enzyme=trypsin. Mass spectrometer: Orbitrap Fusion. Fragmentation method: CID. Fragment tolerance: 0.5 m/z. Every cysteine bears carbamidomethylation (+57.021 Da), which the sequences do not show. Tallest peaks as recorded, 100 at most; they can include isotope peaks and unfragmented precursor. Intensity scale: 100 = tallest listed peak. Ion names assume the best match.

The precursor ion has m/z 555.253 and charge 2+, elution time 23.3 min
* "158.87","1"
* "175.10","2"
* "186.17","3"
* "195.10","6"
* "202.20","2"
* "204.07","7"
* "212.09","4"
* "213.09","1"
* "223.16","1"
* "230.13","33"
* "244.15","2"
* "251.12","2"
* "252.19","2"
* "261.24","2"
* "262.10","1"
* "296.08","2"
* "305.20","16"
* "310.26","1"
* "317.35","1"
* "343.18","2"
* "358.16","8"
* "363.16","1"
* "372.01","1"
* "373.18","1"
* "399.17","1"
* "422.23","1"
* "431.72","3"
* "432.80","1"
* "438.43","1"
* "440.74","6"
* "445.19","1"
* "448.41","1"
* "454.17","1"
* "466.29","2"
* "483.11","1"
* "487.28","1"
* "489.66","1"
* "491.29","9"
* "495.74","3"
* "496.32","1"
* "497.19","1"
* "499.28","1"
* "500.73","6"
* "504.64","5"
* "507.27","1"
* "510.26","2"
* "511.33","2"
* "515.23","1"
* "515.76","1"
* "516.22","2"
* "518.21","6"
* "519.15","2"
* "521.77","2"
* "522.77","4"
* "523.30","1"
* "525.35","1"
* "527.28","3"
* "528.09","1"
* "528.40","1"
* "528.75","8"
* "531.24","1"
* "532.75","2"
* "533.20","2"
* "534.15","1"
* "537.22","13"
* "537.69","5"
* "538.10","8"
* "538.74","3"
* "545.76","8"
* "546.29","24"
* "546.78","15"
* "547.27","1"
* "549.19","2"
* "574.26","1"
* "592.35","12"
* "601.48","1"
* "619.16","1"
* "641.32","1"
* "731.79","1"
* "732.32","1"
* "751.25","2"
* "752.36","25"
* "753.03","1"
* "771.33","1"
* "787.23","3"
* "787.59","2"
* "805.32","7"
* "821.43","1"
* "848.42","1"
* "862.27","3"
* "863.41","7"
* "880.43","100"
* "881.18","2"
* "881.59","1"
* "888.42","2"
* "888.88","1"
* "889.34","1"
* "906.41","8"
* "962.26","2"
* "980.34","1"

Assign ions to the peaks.
y2 204.07
y3 305.20
y4 491.29
y5 592.35
y6 752.36
y7 880.43
y7++ 440.74
b2 230.13
b3 358.16
b4 518.21
b6 805.32
b7 906.41
y2-H2O 186.17
y7-NH3 863.41
b2-H2O 212.09
b7-H2O 888.42
a2 202.20
precursor-H2O++ 546.29
b4 M+1 519.15

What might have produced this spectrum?
TQQCTWTGK
ID confidence: almost certain

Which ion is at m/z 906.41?
What appears at m/z 906.41 is b7, namely the first 7 residues (TQQCTWT), charge 1+.